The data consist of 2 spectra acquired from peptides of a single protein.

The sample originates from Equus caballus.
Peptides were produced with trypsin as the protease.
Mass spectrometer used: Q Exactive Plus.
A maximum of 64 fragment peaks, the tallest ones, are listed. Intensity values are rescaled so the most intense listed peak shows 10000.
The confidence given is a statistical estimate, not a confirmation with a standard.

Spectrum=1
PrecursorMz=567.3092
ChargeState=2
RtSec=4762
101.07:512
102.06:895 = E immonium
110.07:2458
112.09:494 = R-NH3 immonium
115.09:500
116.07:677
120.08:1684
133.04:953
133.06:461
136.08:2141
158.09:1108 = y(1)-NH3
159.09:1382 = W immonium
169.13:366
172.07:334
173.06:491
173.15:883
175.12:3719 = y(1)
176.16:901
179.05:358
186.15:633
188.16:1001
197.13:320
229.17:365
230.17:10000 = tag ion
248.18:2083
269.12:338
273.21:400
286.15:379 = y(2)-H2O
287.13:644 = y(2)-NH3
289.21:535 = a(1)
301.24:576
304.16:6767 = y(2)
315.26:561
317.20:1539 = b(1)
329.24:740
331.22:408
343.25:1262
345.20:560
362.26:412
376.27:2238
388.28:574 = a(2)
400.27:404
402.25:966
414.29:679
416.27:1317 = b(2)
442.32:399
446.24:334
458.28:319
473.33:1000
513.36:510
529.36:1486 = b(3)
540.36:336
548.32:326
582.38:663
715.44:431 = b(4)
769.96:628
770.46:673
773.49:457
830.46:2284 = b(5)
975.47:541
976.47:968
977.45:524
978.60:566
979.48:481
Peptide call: [TMT6plex]-SVLWDER, 99%

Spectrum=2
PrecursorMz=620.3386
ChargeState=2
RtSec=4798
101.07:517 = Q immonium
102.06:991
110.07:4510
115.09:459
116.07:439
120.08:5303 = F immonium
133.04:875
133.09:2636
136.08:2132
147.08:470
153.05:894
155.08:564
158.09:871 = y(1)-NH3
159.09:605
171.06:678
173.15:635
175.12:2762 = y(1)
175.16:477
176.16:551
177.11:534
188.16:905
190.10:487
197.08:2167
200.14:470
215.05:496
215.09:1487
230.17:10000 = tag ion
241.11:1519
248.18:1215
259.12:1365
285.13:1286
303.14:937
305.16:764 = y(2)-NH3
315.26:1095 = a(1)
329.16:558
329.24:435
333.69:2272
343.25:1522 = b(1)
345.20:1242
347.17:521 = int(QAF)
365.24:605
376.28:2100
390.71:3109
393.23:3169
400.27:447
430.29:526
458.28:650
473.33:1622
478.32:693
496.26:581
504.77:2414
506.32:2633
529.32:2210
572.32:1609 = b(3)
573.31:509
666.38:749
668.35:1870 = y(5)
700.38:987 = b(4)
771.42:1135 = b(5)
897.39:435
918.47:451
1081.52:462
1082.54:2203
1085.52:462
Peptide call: [TMT6plex]-LNDQAFFR, 98%

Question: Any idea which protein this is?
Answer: Zinc-alpha-2-glycoprotein (AZGP1, A0A3Q2I8Y6).

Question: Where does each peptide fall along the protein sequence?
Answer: LNDQAFFR (78-85), SVLWDER (317-323).

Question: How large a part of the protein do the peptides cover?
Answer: The coverage comes to 15 of 337 residues, or 4%.